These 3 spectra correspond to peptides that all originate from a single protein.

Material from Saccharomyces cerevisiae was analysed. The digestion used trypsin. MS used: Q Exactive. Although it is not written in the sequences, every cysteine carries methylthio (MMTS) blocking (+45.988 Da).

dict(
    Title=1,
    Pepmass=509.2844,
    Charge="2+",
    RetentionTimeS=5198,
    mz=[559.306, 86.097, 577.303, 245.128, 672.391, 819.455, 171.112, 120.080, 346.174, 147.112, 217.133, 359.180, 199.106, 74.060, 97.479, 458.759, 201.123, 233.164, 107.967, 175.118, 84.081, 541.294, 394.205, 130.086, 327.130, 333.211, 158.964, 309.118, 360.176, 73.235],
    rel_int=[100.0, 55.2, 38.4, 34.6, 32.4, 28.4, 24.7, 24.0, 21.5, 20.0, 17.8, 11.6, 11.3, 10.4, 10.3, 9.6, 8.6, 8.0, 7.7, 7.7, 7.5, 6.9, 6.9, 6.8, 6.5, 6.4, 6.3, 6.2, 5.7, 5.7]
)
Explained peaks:
147.112 → y1 +K
333.211 → y3 +SV
559.306 → y5 +PE
672.391 → y6 +I
819.455 → y7 +F
458.759 → y8(2+) +P
199.106 → b2 +TP
346.174 → b3 +F
130.086 → y1-17
541.294 → y5-18
74.060 → a1
171.112 → a2
217.133 → int(PF-28)
245.128 → int(PF)
84.081 → imm K-17
86.097 → imm L/I
120.080 → imm F
Sequences that fit:
#1 TPFIPESVK (99%)

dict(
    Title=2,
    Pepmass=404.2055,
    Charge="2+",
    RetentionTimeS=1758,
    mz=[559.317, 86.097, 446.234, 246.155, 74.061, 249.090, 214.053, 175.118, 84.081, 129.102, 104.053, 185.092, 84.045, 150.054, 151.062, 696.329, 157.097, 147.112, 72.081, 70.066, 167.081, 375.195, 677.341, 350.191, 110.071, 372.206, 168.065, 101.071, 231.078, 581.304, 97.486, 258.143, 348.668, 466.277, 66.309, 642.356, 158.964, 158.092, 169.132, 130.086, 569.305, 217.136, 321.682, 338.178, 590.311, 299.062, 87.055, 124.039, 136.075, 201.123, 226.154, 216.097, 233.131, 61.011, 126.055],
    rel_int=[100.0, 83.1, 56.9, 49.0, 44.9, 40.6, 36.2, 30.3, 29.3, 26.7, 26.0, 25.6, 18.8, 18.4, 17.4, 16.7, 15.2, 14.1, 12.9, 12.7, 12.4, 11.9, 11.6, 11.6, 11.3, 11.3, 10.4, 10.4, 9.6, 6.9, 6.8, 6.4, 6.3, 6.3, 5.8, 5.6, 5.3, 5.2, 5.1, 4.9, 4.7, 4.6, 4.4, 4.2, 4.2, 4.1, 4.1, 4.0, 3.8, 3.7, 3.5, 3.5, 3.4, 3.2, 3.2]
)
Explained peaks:
175.118 → y1 +R
246.155 → y2 +A
375.195 → y3 +E
446.234 → y4 +A
559.317 → y5 +I
249.090 → b2 +TM(ox)
158.092 → y1-17
642.356 → y6-64
185.092 → b2-64
231.078 → b2-18
74.061 → a1
372.206 → prec-64(2+)
84.045 → imm E-18
86.097 → imm L/I
104.053 → imm M
Sequences that fit:
#1 TM(ox)IAEAR (99%)

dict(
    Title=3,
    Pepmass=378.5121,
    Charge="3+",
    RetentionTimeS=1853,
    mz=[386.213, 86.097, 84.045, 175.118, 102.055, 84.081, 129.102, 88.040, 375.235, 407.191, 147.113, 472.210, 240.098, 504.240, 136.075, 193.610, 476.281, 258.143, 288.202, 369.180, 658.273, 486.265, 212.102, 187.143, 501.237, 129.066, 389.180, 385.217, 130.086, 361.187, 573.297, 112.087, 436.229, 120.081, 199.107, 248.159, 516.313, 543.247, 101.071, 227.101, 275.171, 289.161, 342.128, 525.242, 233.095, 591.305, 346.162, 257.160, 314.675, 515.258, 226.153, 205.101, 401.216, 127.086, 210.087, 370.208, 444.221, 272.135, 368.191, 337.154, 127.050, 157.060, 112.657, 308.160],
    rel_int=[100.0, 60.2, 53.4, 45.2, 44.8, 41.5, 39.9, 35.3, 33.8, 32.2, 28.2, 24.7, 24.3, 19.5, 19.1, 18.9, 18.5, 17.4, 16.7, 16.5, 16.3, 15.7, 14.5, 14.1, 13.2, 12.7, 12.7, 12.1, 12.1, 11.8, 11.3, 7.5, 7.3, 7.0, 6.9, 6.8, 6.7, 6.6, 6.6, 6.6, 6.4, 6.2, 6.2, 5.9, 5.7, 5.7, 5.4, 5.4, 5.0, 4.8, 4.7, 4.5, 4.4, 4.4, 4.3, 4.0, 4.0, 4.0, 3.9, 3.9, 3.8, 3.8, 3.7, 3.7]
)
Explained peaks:
175.118 → y1 +R
289.161 → y2 +N
386.213 → y3 +P
193.610 → y3(2+)
501.237 → y4 +D
407.191 → b3 +KYD
504.240 → b4 +P
272.135 → y2-17
389.180 → b3-18
342.128 → int(DPE)
84.045 → imm E-18
84.081 → imm K-17
88.040 → imm D
102.055 → imm E
112.087 → imm R-17
136.075 → imm Y
Sequences that fit:
#1 KYDPEDPNR (99%)
Apparently also in the isolation window: ERGEADTSLR [z=3] - y2 288.202, y3 375.235, b4 472.210, y4 476.281, b5 543.247, y5 591.305, b6 658.273

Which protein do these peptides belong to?
Nucleolar GTP-binding protein 1 (NOG1, Q02892).

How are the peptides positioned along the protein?
TPFIPESVK (375-383), KYDPEDPNR (387-395), TMIAEAR (502-508).

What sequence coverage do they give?
25 of 647 residues covered (4%).